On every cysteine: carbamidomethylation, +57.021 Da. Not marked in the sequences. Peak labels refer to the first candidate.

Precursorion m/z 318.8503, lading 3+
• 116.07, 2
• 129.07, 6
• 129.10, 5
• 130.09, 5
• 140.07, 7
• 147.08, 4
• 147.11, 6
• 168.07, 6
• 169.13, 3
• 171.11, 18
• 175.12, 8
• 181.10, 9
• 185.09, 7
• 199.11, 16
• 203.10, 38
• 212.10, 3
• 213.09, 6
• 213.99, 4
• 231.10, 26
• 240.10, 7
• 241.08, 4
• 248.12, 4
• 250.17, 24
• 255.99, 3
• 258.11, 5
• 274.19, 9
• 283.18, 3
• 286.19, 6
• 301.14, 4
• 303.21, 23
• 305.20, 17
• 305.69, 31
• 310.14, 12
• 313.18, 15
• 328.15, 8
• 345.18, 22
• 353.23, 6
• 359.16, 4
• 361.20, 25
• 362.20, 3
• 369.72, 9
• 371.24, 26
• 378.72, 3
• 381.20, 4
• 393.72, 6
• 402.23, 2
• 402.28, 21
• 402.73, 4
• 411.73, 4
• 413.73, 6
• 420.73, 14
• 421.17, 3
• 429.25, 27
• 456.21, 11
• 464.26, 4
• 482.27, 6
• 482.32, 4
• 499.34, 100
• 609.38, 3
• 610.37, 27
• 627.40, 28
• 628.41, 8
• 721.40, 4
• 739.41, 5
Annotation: y1 +K (147.11) | y2 +R (303.21) | y3 +V (402.28) | y4 +P (499.34) | y4 2+ (250.17) | y5 +Q (627.40) | y6 2+ +E (378.72) | y7 2+ +T (429.25) | b2 +PT (199.11) | b3 +E (328.15) | b4 +Q (456.21) | y1-H2O (129.10) | y1-NH3 (130.09) | y2-NH3 (286.19) | y5-NH3 (610.37) | y5-NH3 2+ (305.69) | y6-NH3 (739.41) | y6-H2O 2+ (369.72) | y7-NH3 2+ (420.73) | b2-H2O (181.10) | b3-H2O (310.14) | a2 (171.11) | parent-NH3 3+ (313.18) | int TE-CO (203.10) | int TE-H2O (213.09) | int TE (231.10) | int EQ-H2O (240.10) | int EQ (258.11) | int PVR (353.23) | int TEQ (359.16)
Putative peptide: PTEQPVRK
Conf.: very strong, 99%
Not ruled out: none
PTMs: none
Formula: C41H71N13O13
Precursor error: -0.4 ppm
Source protein: Jupiter microtubule associated homolog 1 (JPT1, Q9UK76)
Organism: Homo sapiens
Measured neutral mass: 953.529 Da
Order taken from the database: none

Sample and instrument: Species: Homo sapiens. Fragmentation was done with HCD.